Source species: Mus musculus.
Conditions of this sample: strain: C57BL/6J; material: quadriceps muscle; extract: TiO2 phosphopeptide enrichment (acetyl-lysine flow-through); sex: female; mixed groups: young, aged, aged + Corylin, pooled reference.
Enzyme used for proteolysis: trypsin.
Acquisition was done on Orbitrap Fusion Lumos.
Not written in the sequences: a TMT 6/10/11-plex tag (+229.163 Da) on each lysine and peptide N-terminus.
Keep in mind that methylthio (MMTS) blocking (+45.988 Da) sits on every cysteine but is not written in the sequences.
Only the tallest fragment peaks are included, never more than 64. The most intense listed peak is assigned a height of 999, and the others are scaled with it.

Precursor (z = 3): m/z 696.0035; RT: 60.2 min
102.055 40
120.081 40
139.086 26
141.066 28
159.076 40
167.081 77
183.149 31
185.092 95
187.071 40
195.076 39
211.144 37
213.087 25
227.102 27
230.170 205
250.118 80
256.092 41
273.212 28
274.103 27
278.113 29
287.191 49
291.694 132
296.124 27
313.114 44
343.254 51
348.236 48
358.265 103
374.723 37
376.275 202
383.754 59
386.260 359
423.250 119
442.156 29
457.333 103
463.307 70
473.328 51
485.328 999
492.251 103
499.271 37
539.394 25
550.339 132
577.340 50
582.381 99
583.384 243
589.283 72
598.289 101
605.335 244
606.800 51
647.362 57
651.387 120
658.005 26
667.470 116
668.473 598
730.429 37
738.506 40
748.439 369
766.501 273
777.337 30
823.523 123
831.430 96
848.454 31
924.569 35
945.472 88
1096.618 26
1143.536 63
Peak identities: {"376.275": "y1 +K", "463.307": "y2 +S", "550.339": "y3 +S", "651.387": "y4 +T", "748.439": "y5 +P", "374.723": "y5(2+)", "423.250": "y6(2+) +P", "343.254": "b1 +L", "492.251": "b2 +C", "605.335": "b3 +L", "831.430": "b5 +PE", "945.472": "b6 +N", "358.265": "y1-H2O", "730.429": "y5-H2O", "1143.536": "b8-H3PO4", "577.340": "a3", "102.055": "immonium E", "230.170": "intact tag"}
ID: LCLPENES[Phospho]PPTSSK
ID confidence: 99%
Formula: C80[13C]8H147N18[15N]2O31PS2 | Calculated monoisotopic mass: 2084.9929 Da | Precursor mass error: -2.0 ppm | Matched intensity: 32% | Cleavages seen: 11 of 13 | Taxon: Mus musculus